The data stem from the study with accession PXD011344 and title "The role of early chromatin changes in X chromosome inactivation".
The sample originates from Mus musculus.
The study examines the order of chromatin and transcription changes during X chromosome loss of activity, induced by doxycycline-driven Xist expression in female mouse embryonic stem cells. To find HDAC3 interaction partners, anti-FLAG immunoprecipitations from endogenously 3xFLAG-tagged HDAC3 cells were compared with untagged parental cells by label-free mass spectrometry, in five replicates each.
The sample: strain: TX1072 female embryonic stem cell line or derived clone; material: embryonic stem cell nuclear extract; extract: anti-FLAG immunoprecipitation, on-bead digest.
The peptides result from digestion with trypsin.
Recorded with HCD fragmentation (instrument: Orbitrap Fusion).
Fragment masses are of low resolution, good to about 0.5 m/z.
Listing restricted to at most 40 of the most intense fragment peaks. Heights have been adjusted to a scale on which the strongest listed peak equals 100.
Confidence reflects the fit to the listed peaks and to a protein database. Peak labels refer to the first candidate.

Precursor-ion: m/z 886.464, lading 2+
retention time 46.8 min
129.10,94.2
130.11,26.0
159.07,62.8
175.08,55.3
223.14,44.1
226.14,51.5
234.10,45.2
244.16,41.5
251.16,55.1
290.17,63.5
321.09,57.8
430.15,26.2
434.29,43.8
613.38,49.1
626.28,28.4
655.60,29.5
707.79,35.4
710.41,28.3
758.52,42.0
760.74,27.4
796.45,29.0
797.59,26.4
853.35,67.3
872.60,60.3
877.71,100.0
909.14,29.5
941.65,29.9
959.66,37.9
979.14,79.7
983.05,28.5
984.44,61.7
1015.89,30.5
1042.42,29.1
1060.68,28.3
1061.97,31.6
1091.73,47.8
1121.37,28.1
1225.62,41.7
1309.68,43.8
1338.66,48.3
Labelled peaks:
- y2, 234.10
- y3, 321.09
- y4, 434.29
- y9, 1060.68
- y12++, 707.79
- y13++, 758.52
- b2, 129.10
- b11, 1225.62
- b11++, 613.38
- b12, 1338.66
- parent-H2O++, 877.71
Match: AGQTPQERVEEILSSK [confident, 99%]
Modified residues: none | Calculated monoisotopic mass: 1770.9112 Da | Bonds covered: 8 of 15 | Protein: Fatty acyl-CoA reductase 1 (Far1, Q922J9)